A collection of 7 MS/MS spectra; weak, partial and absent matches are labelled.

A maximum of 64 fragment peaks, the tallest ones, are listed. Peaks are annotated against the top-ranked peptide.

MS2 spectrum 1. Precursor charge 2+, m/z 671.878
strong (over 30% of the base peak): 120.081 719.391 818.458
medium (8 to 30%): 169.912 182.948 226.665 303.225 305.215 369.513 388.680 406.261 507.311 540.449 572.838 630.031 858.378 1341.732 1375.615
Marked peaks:
406.261 → b1 +(tmtpro)-T
507.311 → b2 +T
719.391 → b4 +PD
818.458 → b5 +V
120.081 → imm. F
305.215 → intact tag
ID: (tmtpro)-TTPDVIFVF
Posterior probability: 98%
Next best: -
Protein match: Small ribosomal subunit protein eS24 (RPS24, P62847)
Cleavage: one end was not made by the enzyme

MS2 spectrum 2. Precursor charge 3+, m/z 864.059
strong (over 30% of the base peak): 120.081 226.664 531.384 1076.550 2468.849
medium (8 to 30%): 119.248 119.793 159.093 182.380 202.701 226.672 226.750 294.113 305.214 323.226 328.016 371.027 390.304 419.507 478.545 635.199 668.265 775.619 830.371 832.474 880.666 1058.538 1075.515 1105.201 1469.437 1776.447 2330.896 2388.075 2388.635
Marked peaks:
294.113 → y2 +M(ox)Q
531.384 → b2 +(tmtpro)-LL
832.474 → b5 +EDG
1076.550 → b7 +ED
1058.538 → b7-H2O
390.304 → a1
120.081 → imm. F
305.214 → intact tag
ID: (tmtpro)-LLEDGEDFNLGDALDSSNSM(ox)Q
Posterior probability: 60%
Next best: -

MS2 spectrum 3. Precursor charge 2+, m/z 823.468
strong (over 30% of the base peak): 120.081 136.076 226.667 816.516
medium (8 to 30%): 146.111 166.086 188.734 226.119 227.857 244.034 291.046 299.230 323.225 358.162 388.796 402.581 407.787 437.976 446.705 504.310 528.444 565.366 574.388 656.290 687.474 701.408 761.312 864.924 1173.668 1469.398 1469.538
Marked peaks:
574.388 → b3 +(tmtpro)-GVL
687.474 → b4 +L
816.516 → b5 +E
1173.668 → b8 +IED
358.162 → internal-IED
ID: (tmtpro)-GVLLEIEDLQVN
Posterior probability: 65%
Next best: -

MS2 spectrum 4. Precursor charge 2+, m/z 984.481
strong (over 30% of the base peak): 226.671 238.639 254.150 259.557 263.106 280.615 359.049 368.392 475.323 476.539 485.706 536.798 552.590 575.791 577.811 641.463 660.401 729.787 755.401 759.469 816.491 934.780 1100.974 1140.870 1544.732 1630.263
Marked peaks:
475.323 → b2 +(tmtpro)-GL
660.401 → b4 +QG
759.469 → b5 +V
816.491 → b6 +G
ID: (tmtpro)-GLQGVGPGC(mmts)TDETLLSA
Posterior probability: 65%
Next best: -

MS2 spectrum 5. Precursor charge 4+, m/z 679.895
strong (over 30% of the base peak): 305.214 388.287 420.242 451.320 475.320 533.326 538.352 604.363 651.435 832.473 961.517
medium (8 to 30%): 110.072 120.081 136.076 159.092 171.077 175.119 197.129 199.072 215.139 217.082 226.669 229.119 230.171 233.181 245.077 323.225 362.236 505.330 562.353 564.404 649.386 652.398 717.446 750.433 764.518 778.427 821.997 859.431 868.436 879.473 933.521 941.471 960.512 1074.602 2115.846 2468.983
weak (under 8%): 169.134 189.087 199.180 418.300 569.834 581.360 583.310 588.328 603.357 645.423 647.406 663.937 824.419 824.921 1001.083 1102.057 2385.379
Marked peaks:
451.320 → y1 +K(tmtpro)
538.352 → y2 +S
651.435 → y3 +I
764.518 → y4 +I
821.997 → y9^2+
362.236 → b1 +(tmtpro)-G
475.320 → b2 +L
604.363 → b3 +E
717.446 → b4 +L
832.473 → b5 +D
961.517 → b6 +E
1074.602 → b7 +I
933.521 → a6
171.077 → internal-TS-H2O
189.087 → internal-TS
197.129 → internal-IT-H2O
199.072 → internal-SE-H2O
215.139 → internal-IT
217.082 → internal-SE
229.119 → internal-LD
245.077 → internal-DE
562.353 → internal-EK(tmtpro)
649.386 → internal-SEK(tmtpro)
750.433 → internal-TSEK(tmtpro)
778.427 → internal-SEK(tmtpro)E
305.214 → intact tag
ID: (tmtpro)-GLELDEITSEK(tmtpro)EIISK(tmtpro)
Posterior probability: 99%
Next best: -
Protein match: Phenylalanine--tRNA ligase beta subunit (FARSB, Q9NSD9)
Cleavage: one end was not made by the enzyme

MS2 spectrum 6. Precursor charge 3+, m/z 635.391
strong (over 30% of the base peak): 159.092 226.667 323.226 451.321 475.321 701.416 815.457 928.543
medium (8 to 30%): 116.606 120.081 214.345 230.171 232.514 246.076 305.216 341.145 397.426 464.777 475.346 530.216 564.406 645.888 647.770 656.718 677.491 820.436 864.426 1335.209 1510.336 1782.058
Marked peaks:
451.321 → y1 +K(tmtpro)
564.406 → y2 +L
677.491 → y3 +L
475.321 → b2 +(tmtpro)-GI
701.416 → b4 +PE
815.457 → b5 +N
928.543 → b6 +L
341.145 → internal-PEN
305.216 → intact tag
ID: (tmtpro)-GIPENLIDALLK(tmtpro)
Posterior probability: 99%
Next best: -
Protein match: Succinyl-CoA:3-ketoacid coenzyme A transferase 1, mitochondrial (OXCT1, P55809)
Cleavage: one end was not made by the enzyme

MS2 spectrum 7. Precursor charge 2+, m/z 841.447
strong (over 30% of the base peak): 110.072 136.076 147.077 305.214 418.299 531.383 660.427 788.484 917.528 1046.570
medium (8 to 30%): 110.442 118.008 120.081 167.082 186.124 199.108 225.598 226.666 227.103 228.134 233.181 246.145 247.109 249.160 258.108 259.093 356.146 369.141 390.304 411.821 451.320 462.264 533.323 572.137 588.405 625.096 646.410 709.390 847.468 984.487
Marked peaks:
147.077 → y1 +Q
246.145 → y2 +V
418.299 → b1 +(tmtpro)-L
531.383 → b2 +I
660.427 → b3 +E
788.484 → b4 +Q
917.528 → b5 +E
1046.570 → b6 +E
228.134 → y2-H2O
390.304 → a1
258.108 → internal-EQ
259.093 → internal-EE
136.076 → imm. Y
305.214 → intact tag
ID: (tmtpro)-LIEQEEYLNVQ
Posterior probability: 99%
Next best: -
Protein match: Structural maintenance of chromosomes protein 4 (SMC4, Q9NTJ3)
Cleavage: one end was not made by the enzyme

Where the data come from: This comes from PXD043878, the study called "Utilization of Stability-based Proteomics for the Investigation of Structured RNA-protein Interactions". The biological source of the sample is Homo sapiens. Recorded for this sample: strain: LNCaP; material: nuclear lysate. Cleavage enzyme: trypsin. Precursors were fragmented using HCD; instrument: Orbitrap Exploris 480.